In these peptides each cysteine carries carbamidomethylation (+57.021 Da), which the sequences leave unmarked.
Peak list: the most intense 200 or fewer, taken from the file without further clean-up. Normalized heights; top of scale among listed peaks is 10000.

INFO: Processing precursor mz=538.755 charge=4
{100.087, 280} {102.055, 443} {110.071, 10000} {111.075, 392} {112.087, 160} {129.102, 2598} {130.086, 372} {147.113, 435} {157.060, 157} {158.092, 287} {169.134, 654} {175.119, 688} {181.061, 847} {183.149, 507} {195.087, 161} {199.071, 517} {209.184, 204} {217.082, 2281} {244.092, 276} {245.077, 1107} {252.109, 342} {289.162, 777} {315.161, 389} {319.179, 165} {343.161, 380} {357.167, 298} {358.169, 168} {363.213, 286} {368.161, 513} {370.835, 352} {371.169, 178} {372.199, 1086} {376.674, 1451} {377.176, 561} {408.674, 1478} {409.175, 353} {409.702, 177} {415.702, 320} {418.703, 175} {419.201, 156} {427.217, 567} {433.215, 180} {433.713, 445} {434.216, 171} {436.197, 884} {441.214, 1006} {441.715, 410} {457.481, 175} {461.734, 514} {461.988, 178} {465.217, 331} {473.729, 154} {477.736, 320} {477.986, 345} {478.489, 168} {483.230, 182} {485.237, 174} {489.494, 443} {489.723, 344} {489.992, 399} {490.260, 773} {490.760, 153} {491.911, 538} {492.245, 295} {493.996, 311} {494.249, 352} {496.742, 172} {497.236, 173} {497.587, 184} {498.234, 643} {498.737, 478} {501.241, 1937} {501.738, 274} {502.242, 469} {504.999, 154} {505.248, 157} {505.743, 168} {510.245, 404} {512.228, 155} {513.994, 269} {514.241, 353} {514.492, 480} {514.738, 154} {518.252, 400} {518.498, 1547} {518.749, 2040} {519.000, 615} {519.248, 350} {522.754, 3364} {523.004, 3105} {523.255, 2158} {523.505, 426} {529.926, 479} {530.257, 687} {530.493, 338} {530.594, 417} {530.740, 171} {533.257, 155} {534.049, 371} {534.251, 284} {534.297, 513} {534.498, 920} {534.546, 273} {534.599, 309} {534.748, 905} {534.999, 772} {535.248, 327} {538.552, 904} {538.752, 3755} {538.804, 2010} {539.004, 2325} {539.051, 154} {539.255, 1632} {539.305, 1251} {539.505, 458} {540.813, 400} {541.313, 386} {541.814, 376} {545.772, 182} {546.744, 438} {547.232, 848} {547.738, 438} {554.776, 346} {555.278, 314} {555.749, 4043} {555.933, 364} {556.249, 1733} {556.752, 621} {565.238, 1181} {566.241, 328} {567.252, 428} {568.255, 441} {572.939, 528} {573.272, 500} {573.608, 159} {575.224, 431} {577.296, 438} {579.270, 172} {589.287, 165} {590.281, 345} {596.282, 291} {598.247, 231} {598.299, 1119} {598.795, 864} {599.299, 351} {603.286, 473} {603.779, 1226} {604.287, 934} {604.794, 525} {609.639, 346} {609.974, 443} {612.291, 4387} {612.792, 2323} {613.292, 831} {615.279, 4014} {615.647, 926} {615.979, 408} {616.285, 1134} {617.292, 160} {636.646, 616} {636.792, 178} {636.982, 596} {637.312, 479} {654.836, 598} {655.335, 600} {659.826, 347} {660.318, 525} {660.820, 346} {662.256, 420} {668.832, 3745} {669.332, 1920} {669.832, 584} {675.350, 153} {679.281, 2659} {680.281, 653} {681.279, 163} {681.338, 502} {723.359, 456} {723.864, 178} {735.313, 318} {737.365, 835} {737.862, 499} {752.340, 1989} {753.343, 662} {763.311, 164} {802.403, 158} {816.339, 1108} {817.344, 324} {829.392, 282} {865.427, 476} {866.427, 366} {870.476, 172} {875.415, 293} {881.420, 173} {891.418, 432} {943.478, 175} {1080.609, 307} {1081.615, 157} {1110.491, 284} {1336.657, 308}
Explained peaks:
m/z 102.055: immonium E
m/z 110.071: immonium H
m/z 111.075: immonium H iso1
m/z 112.087: immonium R-NH3
m/z 158.092: y1-NH3
m/z 175.119: y1
m/z 217.082: a2
m/z 244.092: int EN
m/z 245.077: b2
m/z 252.109: int HN
m/z 343.161: int NDI
m/z 370.835: b9+++
m/z 371.169: b9+++ iso1
m/z 372.199: y3-CH4SO
m/z 376.674: y6-CH4SO++
m/z 377.176: y6-CH4SO++ iso1
m/z 408.674: y6++
m/z 409.175: y6++ iso1
m/z 433.215: y7-CH4SO++
m/z 436.197: y3
m/z 441.214: b7++
m/z 441.715: b7++ iso1
m/z 465.217: y7++
m/z 477.736: y15++++
m/z 477.986: y15++++ iso1
m/z 489.723: b8-NH3++
m/z 491.911: b12+++
m/z 492.245: b12+++ iso1
m/z 498.234: b8++
m/z 498.737: b8++ iso1
m/z 501.241: y4-CH4SO
m/z 502.242: y4-CH4SO iso1
m/z 522.754: prec-CH4SO++++
m/z 523.004: prec-CH4SO++++ iso1
m/z 523.255: prec-CH4SO++++ iso2
m/z 523.505: prec-CH4SO++++ iso3
m/z 529.926: b13+++
m/z 530.257: b13+++ iso1
m/z 530.594: b13+++ iso2
m/z 534.251: prec-H2O++++
m/z 534.498: prec-NH3++++
m/z 534.748: prec-NH3++++ iso1
m/z 534.999: prec-NH3++++ iso2
m/z 535.248: prec-NH3++++ iso3
m/z 538.752: prec++++
m/z 539.004: prec++++ iso1
m/z 539.255: prec++++ iso2
m/z 539.505: prec++++ iso3
m/z 546.744: b9-H2O++
m/z 547.232: y4-H2O
m/z 555.749: b9++
m/z 555.933: y13+++
m/z 556.249: b9++ iso1
m/z 556.752: b9++ iso2
m/z 565.238: y4
m/z 566.241: y4 iso1
m/z 572.939: b14+++
m/z 573.272: b14+++ iso1
m/z 573.608: b14+++ iso2
m/z 579.270: y9++
m/z 603.286: b10-H2O++
m/z 603.779: b10-NH3++
m/z 612.291: b10++
m/z 612.792: b10++ iso1
m/z 613.292: b10++ iso2
m/z 636.646: y15+++
m/z 636.982: y15+++ iso1
m/z 637.312: y15+++ iso2
m/z 659.826: b11-H2O++
m/z 660.318: b11-NH3++
m/z 660.820: b11-NH3++ iso1
m/z 662.256: y5-NH3
m/z 668.832: b11++
m/z 669.332: b11++ iso1
m/z 669.832: b11++ iso2
m/z 679.281: y5
m/z 680.281: y5 iso1
m/z 681.279: y5 iso2
m/z 737.365: b12++
m/z 737.862: b12++ iso1
m/z 752.340: y6-CH4SO
m/z 753.343: y6-CH4SO iso1
m/z 816.339: y6
m/z 817.344: y6 iso1
m/z 865.427: y7-CH4SO
m/z 866.427: y7-CH4SO iso1
m/z 881.420: b7
m/z 1110.491: b9
m/z 1336.657: b11
Putative peptide: DENKRTHNDIIHNENM[Oxidation]R (prob. 0.99)
Mods: oxidation on M16 | Molecular formula: C85H138N32O32S | Theoretical neutral mass: 2150.9876 Da | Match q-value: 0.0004 | Source protein: Ezrin (EZR, P15311) | Position in protein: 543-559

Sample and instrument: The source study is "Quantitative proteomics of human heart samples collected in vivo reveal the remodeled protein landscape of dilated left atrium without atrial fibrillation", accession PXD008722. The sample material stems from Homo sapiens. Recorded for this sample: material: right atrium biopsy; clinical group: mitral valve regurgitation; fraction: 11. The digest was prepared with trypsin. Spectra were acquired by HCD fragmentation; the instrument was Q Exactive.